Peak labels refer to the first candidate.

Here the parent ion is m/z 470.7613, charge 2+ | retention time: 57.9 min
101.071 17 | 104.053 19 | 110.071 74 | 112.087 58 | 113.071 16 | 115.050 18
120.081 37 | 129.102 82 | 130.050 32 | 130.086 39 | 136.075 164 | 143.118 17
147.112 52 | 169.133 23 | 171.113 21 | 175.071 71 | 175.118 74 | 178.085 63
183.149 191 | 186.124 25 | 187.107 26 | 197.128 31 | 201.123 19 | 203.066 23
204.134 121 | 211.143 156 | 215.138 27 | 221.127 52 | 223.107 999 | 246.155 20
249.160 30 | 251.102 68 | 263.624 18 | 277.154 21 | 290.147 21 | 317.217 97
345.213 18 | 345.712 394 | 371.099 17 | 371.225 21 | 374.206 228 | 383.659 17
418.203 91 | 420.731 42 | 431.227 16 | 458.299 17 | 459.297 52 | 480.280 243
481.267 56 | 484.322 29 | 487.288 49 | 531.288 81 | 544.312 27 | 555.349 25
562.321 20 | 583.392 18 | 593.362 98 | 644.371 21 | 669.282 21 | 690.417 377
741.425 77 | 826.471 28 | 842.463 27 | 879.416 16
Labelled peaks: 147.112 y1 +K | 204.134 y2 +G | 317.217 y3 +I | 480.280 y4 +Y | 593.362 y5 +I | 690.417 y6 +P | 345.712 y6^2+ | 251.102 b2 +SY | 129.102 y1-H2O | 130.086 y1-NH3 | 186.124 y2-H2O | 187.107 y2-NH3 | 223.107 a2 | 143.118 internal IG-CO | 171.113 internal IG | 183.149 internal PI-CO | 211.143 internal PI | 249.160 internal IY-CO | 277.154 internal IY | 374.206 internal YPI | 487.288 internal PIYI | 544.312 internal PIYIG | 136.075 immonium Y
Ranking:
#1 SYPIYIGK (99%)
Chemical formula: C46H69N9O12; Theoretical neutral mass: 939.5066 Da; Matched intensity: 71%; Bonds covered: 6 of 7; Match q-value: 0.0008; Protein match: 3-dehydroquinate synthase (AXG93_4324s1570, A0A176W020); Position in protein: 115-122; Stretches of unproven order: S1-Y2

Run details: Sample species: Marchantia polymorpha. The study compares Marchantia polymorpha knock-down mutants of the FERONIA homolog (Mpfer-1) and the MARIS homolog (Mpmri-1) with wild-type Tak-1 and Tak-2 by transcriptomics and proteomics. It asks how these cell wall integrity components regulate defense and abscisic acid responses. The sample: run type: fraction series; material: thallus with rhizoids; pooled conditions: Tak-1, Tak-2, Mpfer-1, Mpmri-1; extract: strong cation exchange fractionation; fraction: SCX fraction 6. Proteolysis: trypsin. For these measurements the instrument was Q Exactive Plus and fragmentation was done by HCD.